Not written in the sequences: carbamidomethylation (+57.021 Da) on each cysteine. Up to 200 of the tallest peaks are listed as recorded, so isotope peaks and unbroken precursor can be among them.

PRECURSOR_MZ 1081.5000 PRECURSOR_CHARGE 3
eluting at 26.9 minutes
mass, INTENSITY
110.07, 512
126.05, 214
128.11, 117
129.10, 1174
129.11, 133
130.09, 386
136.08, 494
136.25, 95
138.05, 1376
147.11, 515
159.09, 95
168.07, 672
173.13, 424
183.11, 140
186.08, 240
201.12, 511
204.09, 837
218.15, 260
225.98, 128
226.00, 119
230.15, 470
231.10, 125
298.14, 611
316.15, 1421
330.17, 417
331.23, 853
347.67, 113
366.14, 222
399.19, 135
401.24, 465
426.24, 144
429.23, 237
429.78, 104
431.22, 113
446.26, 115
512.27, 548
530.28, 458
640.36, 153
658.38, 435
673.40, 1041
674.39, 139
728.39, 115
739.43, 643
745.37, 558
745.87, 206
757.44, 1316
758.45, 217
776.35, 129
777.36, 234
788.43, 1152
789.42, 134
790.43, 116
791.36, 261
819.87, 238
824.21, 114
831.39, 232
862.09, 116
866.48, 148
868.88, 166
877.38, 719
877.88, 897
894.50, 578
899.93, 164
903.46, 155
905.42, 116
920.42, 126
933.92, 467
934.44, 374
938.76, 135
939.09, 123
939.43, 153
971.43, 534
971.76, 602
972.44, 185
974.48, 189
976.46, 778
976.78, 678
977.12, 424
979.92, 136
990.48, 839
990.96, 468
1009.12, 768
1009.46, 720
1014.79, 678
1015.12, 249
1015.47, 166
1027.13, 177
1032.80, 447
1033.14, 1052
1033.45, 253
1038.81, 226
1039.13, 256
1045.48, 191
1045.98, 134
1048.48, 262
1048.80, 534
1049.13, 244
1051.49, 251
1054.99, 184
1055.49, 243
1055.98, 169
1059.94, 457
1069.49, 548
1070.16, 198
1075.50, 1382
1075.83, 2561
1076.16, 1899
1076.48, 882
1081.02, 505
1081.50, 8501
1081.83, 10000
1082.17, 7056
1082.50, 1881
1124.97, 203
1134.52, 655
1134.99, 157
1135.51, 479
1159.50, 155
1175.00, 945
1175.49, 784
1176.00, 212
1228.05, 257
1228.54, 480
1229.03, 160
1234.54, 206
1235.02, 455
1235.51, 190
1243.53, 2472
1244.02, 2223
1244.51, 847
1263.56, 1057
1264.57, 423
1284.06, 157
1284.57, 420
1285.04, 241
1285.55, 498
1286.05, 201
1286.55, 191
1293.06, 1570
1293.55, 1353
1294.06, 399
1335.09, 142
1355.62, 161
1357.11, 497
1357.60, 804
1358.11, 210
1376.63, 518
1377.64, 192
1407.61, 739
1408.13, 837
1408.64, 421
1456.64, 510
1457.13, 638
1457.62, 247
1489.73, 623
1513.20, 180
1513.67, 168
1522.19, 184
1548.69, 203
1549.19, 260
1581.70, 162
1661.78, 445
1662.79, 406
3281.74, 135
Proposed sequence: VTDLTKVHTECCHGDLLECADDRADLAK
P(correct): 99%
Could also be: nothing close
Mods: only the fixed ones; Precursor mass error: -0.6 ppm; Explained intensity: 76%; Bond coverage: 25 of 27; Protein: Albumin (ALB, P02768); Position in protein: 259-286; Precursor neutral mass: 3241.478 Da; Stretches of unproven order: T9-E10, R23-A24
Matched peaks: 147.11: y1 +K; 218.15: y2 +A; 331.23: y3 +L; 446.26: y4 +D; 673.40: y6 +RA; 788.43: y7 +D; 903.46: y8 +D; 974.48: y9 +A; 1134.52: y10 +C; 1263.56: y11 +E; 1376.63: y12 +L; 1489.73: y13 +L; 745.37: y13²⁺; 1661.78: y15 +GD; 831.39: y15²⁺; 899.93: y16²⁺ +H; 979.92: y17²⁺ +C; 1059.94: y18²⁺ +C; 1175.00: y20²⁺ +TE; 1243.53: y21²⁺ +H; 1293.06: y22²⁺ +V; 1357.11: y23²⁺ +K; 1407.61: y24²⁺ +T; 1014.79: y26³⁺ +DL; 1048.48: y27³⁺ +T; 201.12: b2 +VT; 316.15: b3 +D; 429.23: b4 +L; 530.28: b5 +T; 658.38: b6 +K; 757.44: b7 +V; 894.50: b8 +H; 1581.70: b13; 791.36: b13²⁺; 819.87: b14²⁺ +G; 877.38: b15²⁺ +D; 933.92: b16²⁺ +L; 990.48: b17²⁺ +L; 1054.99: b18²⁺ +E; 1134.99: b19²⁺ +C; 1228.05: b21²⁺ +AD; 1285.55: b22²⁺ +D; 1456.64: b25²⁺ +RAD; 1513.20: b26²⁺ +L; 1548.69: b27²⁺ +A; 129.10: y1-H2O; 130.09: y1-NH3; 971.43: y17-NH3²⁺; 1235.02: y21-NH3²⁺; 1284.06: y22-H2O²⁺; 183.11: b2-H2O; 298.14: b3-H2O; 512.27: b5-H2O; 640.36: b6-H2O; 739.43: b7-H2O; 868.88: b15-NH3²⁺; 173.13: a2; 401.24: a4; 1075.50: prec-H2O³⁺; 1081.50: prec³⁺; 230.15: internal TK; 231.10: internal TE; 330.17: internal TDL; 110.07: imm(H); 745.87: y13²⁺ 13C; 758.45: b7 13C; 789.42: y7 13C; 790.43: y7 13C2; 877.88: b15²⁺ 13C; 1015.12: y26³⁺ 13C; 1048.80: y27³⁺ 13C; 1055.49: b18²⁺ 13C; 1075.83: prec-H2O³⁺ 13C; 1076.16: prec-H2O³⁺ 13C2; 1081.83: prec³⁺ 13C; 1082.17: prec³⁺ 13C2; 1082.50: prec³⁺ 13C3; 1135.51: y10 13C; 1175.49: y20²⁺ 13C; 1228.54: b21²⁺ 13C; 1244.02: y21²⁺ 13C; 1244.51: y21²⁺ 13C2; 1264.57: y11 13C; 1284.57: y22-H2O²⁺ 13C; 1286.05: b22²⁺ 13C; 1286.55: b22²⁺ 13C2; 1377.64: y12 13C; 1457.13: b25²⁺ 13C; 1549.19: b27²⁺ 13C; 1662.79: y15 13C

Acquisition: The biological material was derived from Homo sapiens. Sample conditions: material: urine; clinical group: healthy; extract: protein fraction (ultrafiltration retentate, digested); fraction: fraction 7-9; method: LC-MS/MS, Q Exactive. Precursors were fragmented using HCD.